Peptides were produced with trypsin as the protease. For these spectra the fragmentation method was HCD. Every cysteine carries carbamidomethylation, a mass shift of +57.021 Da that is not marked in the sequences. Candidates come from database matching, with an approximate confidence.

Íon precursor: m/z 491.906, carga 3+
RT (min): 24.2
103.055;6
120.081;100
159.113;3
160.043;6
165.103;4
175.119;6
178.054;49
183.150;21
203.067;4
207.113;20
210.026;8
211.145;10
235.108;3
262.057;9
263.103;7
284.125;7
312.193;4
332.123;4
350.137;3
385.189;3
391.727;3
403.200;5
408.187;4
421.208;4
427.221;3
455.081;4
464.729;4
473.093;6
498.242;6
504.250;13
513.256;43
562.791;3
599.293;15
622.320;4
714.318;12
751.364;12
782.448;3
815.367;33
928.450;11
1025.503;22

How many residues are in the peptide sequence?
Residues: 13.

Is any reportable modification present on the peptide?
Yes, record deamidation on N2.

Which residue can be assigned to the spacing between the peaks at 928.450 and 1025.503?
The difference is 97.053, which corresponds to proline (P), residue mass 97.053.

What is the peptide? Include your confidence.
FN[Deamidated]SVPLTDTGHER
Probability correct: 99%

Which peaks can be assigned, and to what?
120.08 immonium F | 513.26 y9^2 | 815.37 y7 | 1025.50 y9 | 183.15 internal PL-CO | 599.29 y5 | 504.25 y9-H2O^2 | 714.32 y6 | 928.45 y8 | 211.15 internal PL | 263.10 b2 | 175.12 y1 | 498.24 y4 | 332.12 b3-H2O | 203.07 internal N[Deamidated]S | 312.19 internal PLT | 464.73 y8^2 | 408.19 y7^2 | 427.22 internal PLTD | 235.11 a2 | 562.79 y10^2 | 350.14 b3